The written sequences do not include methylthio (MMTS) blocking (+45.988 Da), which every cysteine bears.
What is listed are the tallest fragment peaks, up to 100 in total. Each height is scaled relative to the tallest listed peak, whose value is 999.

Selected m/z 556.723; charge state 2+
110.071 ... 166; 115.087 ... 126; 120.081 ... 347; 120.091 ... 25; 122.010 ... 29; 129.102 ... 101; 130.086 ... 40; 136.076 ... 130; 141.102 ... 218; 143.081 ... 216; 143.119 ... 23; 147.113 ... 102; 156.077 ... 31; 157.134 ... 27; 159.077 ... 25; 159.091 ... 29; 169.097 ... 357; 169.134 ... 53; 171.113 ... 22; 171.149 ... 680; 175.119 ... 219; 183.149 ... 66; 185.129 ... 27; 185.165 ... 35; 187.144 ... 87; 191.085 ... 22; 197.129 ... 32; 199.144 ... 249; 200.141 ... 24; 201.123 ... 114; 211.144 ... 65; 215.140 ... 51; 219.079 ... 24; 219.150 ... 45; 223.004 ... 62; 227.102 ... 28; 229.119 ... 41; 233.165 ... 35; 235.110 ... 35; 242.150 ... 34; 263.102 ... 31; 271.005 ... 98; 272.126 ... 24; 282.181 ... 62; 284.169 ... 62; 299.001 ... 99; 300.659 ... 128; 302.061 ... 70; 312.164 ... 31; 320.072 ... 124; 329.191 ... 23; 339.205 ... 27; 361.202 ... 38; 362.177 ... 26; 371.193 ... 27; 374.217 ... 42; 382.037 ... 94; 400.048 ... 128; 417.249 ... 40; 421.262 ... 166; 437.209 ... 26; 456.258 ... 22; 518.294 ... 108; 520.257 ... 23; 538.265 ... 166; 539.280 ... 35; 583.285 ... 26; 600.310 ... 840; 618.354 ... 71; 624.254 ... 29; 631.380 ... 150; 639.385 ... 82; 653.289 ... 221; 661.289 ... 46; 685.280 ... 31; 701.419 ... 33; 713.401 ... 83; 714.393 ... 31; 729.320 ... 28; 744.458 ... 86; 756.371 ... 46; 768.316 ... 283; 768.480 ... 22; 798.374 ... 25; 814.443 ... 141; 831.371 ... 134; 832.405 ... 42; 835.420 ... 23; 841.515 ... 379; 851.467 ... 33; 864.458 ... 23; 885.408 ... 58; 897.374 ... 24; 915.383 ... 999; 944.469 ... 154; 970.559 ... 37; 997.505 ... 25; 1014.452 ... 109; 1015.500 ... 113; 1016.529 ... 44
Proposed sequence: CCTLPEAQR
P(correct): 0.98
Mods: only the fixed ones | Matched intensity: 19% | Bonds covered: 5 of 8 | Protein match: Albumin (Alb, P02770) | Stretches of unproven order: P5-E6, A7-Q8
Explained peaks:
| m/z | ion |
|---|---|
| 122.01 | a1 |
| 175.12 | y1 |
| 271.01 | a2 |
| 299.00 | b2 |
| 300.66 | y5^2+ |
| 374.22 | y3 |
| 382.04 | b3-18 |
| 400.05 | b3 |
| 583.29 | y5-17 |
| 600.31 | y5 |
| 713.40 | y6 |
| 814.44 | y7 |

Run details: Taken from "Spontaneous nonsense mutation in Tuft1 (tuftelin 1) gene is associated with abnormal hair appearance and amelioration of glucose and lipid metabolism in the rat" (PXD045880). Source organism: Rattus norvegicus. Sample details: strain: BXH6 recombinant inbred; material: liver; genotype: wild type. Proteins were proteolysed with trypsin. Instrument = Orbitrap Exploris 480; fragmentation = HCD.